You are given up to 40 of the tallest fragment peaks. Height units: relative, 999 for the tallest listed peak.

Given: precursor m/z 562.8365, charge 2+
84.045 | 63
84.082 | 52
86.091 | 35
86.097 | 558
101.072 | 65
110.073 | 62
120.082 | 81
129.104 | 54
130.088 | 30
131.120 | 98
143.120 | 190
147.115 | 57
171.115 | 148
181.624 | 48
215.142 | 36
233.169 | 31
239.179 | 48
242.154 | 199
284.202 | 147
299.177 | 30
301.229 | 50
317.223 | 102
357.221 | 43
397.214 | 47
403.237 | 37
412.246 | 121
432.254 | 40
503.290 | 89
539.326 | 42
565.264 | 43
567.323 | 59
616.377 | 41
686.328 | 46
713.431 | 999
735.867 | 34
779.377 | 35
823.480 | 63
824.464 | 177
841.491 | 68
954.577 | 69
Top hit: GLLQPLADGLK (almost certain)
Mods: none
Elemental formula: C51H89N13O15
Monoisotopic mass: 1123.6601 Da
Intensity explained: 82%
Bonds covered: 8 of 10
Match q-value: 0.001
Precursor neutral mass: 1123.658 Da
Cleavage: one end was not made by the enzyme
Annotation:
84.045 | 63 Imm-Q-NH3
84.082 | 52 Imm-K-NH3
86.091 | 35 unassigned
86.097 | 558 Imm-L/I
101.072 | 65 Imm-Q
110.073 | 62 unassigned
120.082 | 81 unassigned
129.104 | 54 y1-H2O
130.088 | 30 y1-NH3
131.120 | 98 unassigned
143.120 | 190 a2
147.115 | 57 y1
171.115 | 148 b2
181.624 | 48 unassigned
215.142 | 36 unassigned
233.169 | 31 unassigned
239.179 | 48 unassigned
242.154 | 199 int. LQ
284.202 | 147 b3
299.177 | 30 unassigned
301.229 | 50 unassigned
317.223 | 102 y3
357.221 | 43 y7 2+
397.214 | 47 int. PLAD
403.237 | 37 unassigned
412.246 | 121 y8-H2O 2+
432.254 | 40 y4
503.290 | 89 y5
539.326 | 42 unassigned
565.264 | 43 unassigned
567.323 | 59 int. PLADGL
616.377 | 41 y6
686.328 | 46 unassigned
713.431 | 999 y7
735.867 | 34 unassigned
779.377 | 35 unassigned
823.480 | 63 y8-H2O
824.464 | 177 y8-NH3
841.491 | 68 y8
954.577 | 69 y9

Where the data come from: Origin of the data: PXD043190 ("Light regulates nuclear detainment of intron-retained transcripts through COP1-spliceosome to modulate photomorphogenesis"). The specimen is from Arabidopsis thaliana. Sample details: genotype: DCS2 overexpression (YFP tag); treatment: immunoprecipitation bait DCS2 (YFP tag). Digestion was done with trypsin. Instrument: Orbitrap Fusion; fragmentation: HCD.